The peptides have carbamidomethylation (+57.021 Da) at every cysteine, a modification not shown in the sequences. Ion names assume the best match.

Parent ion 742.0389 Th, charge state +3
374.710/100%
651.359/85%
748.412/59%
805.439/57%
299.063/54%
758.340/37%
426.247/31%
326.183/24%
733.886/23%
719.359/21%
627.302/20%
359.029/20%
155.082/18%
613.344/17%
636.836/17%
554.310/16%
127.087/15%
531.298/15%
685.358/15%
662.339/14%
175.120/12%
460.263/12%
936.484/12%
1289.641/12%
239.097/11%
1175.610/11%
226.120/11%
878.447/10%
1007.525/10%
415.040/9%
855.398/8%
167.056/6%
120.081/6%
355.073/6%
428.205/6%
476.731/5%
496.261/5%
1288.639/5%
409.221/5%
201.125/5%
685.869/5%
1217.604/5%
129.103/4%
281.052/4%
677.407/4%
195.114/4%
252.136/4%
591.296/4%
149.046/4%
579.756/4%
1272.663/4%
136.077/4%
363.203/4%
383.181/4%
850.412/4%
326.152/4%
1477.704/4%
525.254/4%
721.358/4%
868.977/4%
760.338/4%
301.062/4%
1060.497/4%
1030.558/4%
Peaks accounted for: [(175.120, "y1"), (426.247, "y4"), (554.310, "y6"), (651.359, "y7"), (326.183, "y7²⁺"), (748.412, "y8"), (374.710, "y8²⁺"), (805.439, "y9"), (936.484, "y10"), (1007.525, "y11"), (1175.610, "y13"), (1272.663, "y14"), (636.836, "y14²⁺"), (685.358, "y15²⁺"), (733.886, "y16²⁺"), (155.082, "b2"), (252.136, "b3"), (383.181, "b4"), (496.261, "b5"), (627.302, "b6"), (758.340, "b7"), (855.398, "b8"), (1217.604, "b12"), (1288.639, "b13"), (409.221, "y4-NH3"), (127.087, "a2"), (195.114, "internal PP"), (226.120, "internal PGA"), (363.203, "internal PPPA"), (525.254, "internal PPAAMG"), (531.298, "internal PPPPAA")]
Proposed peptide: GPPMLMMPPPPAAMGPPGAPPGR (confidence 98%)
Formula: C99H158N26O24S4; Mass error: +5.6 ppm; Share of listed intensity explained: 69%; Bonds covered: 17 of 22; Neutral mass: 2223.095 Da; Order not shown by the fragments: G1-P2, P11-A12, G18-A19, P20-G22

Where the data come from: Derived from Homo sapiens. Spectra were acquired by HCD fragmentation.